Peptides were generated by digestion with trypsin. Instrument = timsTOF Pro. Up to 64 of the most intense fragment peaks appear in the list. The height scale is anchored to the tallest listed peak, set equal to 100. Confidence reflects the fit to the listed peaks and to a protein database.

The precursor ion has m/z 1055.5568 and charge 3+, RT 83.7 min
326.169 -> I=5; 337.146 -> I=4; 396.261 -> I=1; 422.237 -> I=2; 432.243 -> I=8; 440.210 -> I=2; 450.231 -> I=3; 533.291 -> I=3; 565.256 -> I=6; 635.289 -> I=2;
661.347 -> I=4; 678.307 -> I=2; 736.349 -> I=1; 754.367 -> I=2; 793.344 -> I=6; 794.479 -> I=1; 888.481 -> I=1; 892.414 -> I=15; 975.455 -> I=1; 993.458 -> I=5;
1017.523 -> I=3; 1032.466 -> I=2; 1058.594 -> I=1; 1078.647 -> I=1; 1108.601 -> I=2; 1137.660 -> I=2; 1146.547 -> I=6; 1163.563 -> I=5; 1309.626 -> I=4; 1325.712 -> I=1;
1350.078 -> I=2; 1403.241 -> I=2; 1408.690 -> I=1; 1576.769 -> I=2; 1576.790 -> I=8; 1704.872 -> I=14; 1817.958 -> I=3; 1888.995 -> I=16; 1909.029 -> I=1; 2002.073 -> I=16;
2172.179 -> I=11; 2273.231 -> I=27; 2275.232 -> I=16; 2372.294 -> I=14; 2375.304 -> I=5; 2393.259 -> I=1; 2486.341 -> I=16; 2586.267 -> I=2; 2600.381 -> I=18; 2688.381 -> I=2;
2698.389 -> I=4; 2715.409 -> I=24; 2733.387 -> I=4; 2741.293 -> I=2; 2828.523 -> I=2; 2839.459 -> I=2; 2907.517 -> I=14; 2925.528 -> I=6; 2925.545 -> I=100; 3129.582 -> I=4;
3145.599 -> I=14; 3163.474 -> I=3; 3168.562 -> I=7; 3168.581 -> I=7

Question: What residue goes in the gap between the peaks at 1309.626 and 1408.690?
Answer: The gap equals 99.064 and corresponds to valine (V), which has a residue mass of 99.068.

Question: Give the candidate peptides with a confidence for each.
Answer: (pyro)-QQPLDNNVTGIIALKPAVYEEVQQTPSTK
Conf.: 0.99
Not ruled out: none in contention

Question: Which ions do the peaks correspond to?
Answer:
PLD internal 326.169
b3 337.146
KPAV internal 396.261
a4 422.237
y4 432.243
PLDN internal 440.210
b4 450.231
y5 533.291
b5 565.256
y6 661.347
b7 793.344
y8 888.481
b8 892.414
b9-H2O 975.455
b9 993.458
y9 1017.523
b10-H2O 1032.466
b11 1163.563
y11 1309.626
y12 1408.690
y14 1576.790
y15 1704.872
y16 1817.958
y17 1888.995
y18 2002.073
y20 2172.179
y21 2273.231
y22 2372.294
y23 2486.341
y24 2600.381
y25-NH3 2698.389
y25 2715.409
b25 2733.387
y27-H2O 2907.517
y27 2925.545

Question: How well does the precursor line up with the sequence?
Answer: Against the calculated m/z of 1055.5540, the error is +2.7 ppm.

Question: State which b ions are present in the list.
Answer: b3, b4, b5, b7, b8, b9, b11 and b25.

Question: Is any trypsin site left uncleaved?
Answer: No.